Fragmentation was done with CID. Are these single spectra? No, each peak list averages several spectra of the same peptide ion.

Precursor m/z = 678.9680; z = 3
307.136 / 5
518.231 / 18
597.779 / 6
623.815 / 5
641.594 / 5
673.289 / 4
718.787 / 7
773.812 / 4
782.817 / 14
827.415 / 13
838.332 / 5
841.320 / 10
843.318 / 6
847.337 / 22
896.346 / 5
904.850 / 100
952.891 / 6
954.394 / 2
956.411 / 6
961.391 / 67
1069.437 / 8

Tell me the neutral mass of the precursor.
2033.882 Da, found by subtracting 1.00728 from the m/z and multiplying the difference by 3.

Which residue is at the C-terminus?
Lysine (K).

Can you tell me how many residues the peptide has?
Residues: 16.

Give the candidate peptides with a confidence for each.
ILDEQETHDLYC(cam)PNC(cam)K
Reliability: 99%

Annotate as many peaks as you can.
y2 307.136
y4 518.231
y6 841.320
y7 954.394
y8 1069.437
y11++ 718.787
y12++ 782.817
y13++ 847.337
y14++ 904.850
y15++ 961.391
b10++ 597.779
y12-H2O++ 773.812
y13-H2O++ 838.332